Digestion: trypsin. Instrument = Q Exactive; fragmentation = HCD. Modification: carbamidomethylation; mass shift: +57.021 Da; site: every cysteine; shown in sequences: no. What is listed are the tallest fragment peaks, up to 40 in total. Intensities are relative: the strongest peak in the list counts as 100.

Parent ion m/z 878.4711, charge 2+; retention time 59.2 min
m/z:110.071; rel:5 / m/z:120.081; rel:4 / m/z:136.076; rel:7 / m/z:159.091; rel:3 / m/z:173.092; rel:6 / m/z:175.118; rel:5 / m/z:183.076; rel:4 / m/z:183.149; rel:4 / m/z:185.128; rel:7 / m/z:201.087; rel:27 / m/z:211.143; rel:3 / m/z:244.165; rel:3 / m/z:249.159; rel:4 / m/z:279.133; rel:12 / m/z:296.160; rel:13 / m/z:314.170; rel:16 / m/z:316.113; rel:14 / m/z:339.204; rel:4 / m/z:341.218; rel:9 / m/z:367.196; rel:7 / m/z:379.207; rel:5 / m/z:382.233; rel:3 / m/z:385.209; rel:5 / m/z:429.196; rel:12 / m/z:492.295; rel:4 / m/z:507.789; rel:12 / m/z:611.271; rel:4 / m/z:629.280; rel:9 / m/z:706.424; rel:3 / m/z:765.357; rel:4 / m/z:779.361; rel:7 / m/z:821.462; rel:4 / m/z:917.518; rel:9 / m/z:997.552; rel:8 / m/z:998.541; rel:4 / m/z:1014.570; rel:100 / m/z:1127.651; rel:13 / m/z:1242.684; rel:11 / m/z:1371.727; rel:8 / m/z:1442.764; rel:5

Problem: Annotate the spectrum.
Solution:
175.118,y1 +R
379.207,y3 +GF
492.295,y4 +L
706.424,y6 +TL
917.518,y8 +PN
1014.570,y9 +P
507.789,y9^2+
1127.651,y10 +L
1242.684,y11 +D
1371.727,y12 +E
1442.764,y13 +A
201.087,b2 +EA
314.170,b3 +L
385.209,b4 +A
629.280,b6 +ED
997.552,y9-NH3
183.076,b2-H2O
296.160,b3-H2O
367.196,b4-H2O
611.271,b6-H2O
173.092,a2
183.149,int LP-CO
185.128,int AL
211.143,int LP
316.113,int AED
429.196,int LAED
120.081,F immonium

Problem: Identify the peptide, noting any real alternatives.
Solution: EALAEDLPPNTLLGFR
Posterior probability: 99%

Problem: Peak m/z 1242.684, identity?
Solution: You are looking at y11 at m/z 1242.684, which corresponds to the last 11 residues (DLPPNTLLGFR), charge 1+.

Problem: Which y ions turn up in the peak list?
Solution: y1, y3, y4, y6, y8, y9, y10, y11, y12 and y13.

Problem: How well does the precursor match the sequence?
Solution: That is an error of +4.2 ppm, since the calculated m/z is 878.4674.

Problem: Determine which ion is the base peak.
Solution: m/z 1014.570: y9, the last 9 residues (PPNTLLGFR), charge 1+.